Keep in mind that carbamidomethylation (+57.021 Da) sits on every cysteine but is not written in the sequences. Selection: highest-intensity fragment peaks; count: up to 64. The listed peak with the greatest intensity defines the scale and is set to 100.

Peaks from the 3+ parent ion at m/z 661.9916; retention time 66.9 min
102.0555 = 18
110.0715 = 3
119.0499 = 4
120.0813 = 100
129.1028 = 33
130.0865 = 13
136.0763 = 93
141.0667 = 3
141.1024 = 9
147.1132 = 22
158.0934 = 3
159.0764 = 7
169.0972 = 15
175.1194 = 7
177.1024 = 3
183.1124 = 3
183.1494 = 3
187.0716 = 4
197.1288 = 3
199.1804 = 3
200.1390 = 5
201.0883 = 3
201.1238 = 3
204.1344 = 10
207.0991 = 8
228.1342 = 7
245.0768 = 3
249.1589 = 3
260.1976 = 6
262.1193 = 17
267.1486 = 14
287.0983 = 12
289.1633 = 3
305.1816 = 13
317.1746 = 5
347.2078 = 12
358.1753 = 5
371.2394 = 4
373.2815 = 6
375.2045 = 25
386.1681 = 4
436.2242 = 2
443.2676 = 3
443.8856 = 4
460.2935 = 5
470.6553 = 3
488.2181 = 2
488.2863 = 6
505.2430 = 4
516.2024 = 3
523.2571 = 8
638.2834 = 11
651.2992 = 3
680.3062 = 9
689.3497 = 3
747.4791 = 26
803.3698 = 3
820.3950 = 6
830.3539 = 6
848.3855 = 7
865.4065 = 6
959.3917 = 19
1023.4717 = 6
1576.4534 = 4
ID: FFDGNVPALSANLDSMTGK
Probability correct: 99%
Alternatives: none
Elemental formula: C87H134N22O29S; Calculated mass: 1982.9408 Da; Intensity explained: 42%; Cleavages seen: 10 of 18; From protein: Flagellar motor switch protein FliN (HMPREF9195_01569, A0AA87NQ02); Order taken from the database: F1-V6, P7-A8, S10-A11, N12-L13
What each peak is:
120.0813	F immonium
129.1028	y1-H2O+
130.0865	y1-NH3+
147.1132	y1+
204.1344	y2+
267.1486	a2+
287.0983	internal DGN
305.1816	y3+
386.1681	internal DGNV
436.2242	y4+
505.2430	y5-H2O+
523.2571	y5+
638.2834	y6+
680.3062	b6+
820.3950	a8+
848.3855	b8+
865.4065	y8+
1023.4717	y10+

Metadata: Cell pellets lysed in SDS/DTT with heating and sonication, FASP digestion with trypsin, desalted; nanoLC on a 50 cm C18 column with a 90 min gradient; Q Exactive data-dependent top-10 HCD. Conditions of this sample: material: cell pellet. Cleavage enzyme: trypsin. Spectra from Q Exactive.